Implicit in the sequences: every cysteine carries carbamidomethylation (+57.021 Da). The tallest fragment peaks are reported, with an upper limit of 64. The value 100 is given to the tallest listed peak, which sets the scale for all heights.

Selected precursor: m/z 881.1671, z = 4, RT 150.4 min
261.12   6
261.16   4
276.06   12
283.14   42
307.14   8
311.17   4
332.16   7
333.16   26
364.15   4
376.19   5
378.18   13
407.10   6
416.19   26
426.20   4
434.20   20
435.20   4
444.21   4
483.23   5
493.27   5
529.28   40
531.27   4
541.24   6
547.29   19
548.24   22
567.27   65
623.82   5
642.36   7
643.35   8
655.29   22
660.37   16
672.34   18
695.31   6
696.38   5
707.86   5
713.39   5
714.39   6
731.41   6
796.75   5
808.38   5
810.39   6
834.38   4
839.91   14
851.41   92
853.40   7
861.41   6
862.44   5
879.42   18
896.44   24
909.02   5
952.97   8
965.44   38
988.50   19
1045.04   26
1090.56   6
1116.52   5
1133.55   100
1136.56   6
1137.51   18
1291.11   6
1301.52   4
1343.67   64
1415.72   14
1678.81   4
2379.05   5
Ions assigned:
307.14 y2+
378.18 y3+
541.24 y4+
655.29 y5+
851.41 y7+
426.20 y7++
965.44 y8+
483.23 y8++
1133.55 y10+
567.27 y10++
623.82 y11++
1343.67 y12+
672.34 y12++
707.86 y13++
333.16 b3+
434.20 b4+
547.29 b5+
660.37 b6+
731.41 b7+
862.44 b8+
1137.51 b10+
834.38 y7-NH3+
1116.52 y10-NH3+
416.19 b4-H2O+
529.28 b5-H2O+
642.36 b6-H2O+
643.35 b6-NH3+
713.39 b7-H2O+
714.39 b7-NH3+
261.12 YP internal
261.16 FL internal
276.06 CD internal
283.14 PAN internal
311.17 NPV internal
332.16 PYA internal
364.15 TDF internal
376.19 DFL internal
407.10 MCD internal
548.24 PYATD internal
695.31 PYATDF internal
Hits:
- NAFTIIAMCDYPYATDFLAPLPANPVNYACK | secure
Calculated mass: 3520.6506 Da
Error: -3.2 ppm
Bond coverage: 17 of 30
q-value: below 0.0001

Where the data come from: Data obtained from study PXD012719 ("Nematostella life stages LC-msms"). The material is from Nematostella vectensis. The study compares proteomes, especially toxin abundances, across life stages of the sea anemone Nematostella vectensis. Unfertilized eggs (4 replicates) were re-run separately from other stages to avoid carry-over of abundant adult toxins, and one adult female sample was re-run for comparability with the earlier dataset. The protease here was trypsin. Spectra were acquired by HCD fragmentation; the instrument was Q Exactive.